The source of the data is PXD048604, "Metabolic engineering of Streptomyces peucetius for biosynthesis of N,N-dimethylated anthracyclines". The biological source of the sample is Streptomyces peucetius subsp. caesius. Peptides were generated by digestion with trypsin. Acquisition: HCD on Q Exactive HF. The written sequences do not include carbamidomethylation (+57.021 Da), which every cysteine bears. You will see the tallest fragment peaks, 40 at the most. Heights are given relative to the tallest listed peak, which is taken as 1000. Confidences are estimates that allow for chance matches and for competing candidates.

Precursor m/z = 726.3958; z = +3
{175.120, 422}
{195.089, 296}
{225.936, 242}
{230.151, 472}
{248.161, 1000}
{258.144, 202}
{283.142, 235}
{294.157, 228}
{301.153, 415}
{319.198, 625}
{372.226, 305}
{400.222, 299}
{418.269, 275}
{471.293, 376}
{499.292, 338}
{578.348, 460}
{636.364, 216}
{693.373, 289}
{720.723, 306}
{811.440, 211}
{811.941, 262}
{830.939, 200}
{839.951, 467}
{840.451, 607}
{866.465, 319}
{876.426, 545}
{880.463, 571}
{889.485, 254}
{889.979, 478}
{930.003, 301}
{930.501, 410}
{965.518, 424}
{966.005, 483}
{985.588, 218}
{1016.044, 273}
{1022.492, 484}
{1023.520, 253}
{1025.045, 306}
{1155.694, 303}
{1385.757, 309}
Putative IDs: {"KGDVVGHVDDGLGGRTPVVATK": 0.99}
Mods: none | Calculated mass: 2176.1600 Da | Precursor mass error: +2.5 ppm | Intensity explained: 82% | Bond coverage: 14 of 21 | Species: Streptomyces peucetius | Observed mass: 2176.166 Da | Order not shown by the fragments: G2-D3, G11-L12, G13-P17
Fragment assignments: 248.161 -> y2; 319.198 -> y3; 418.269 -> y4; 985.588 -> y10; 1155.694 -> y12; 578.348 -> y12++; 1385.757 -> y14; 811.440 -> y16++; 839.951 -> y17++; 889.485 -> y18++; 1025.045 -> y21++; 301.153 -> b3; 400.222 -> b4; 499.292 -> b5; 693.373 -> b7; 1022.492 -> b10; 830.939 -> b17++; 880.463 -> b18++; 930.003 -> b19++; 965.518 -> b20++; 1016.044 -> b21++; 230.151 -> y2-H2O; 930.501 -> y19-NH3++; 283.142 -> b3-H2O; 372.226 -> a4; 471.293 -> a5; 720.723 -> prec-NH3+++; 195.089 -> int. GH; 294.157 -> int. VGH; 811.941 -> y16++ iso1; 840.451 -> y17++ iso1; 889.979 -> y18++ iso1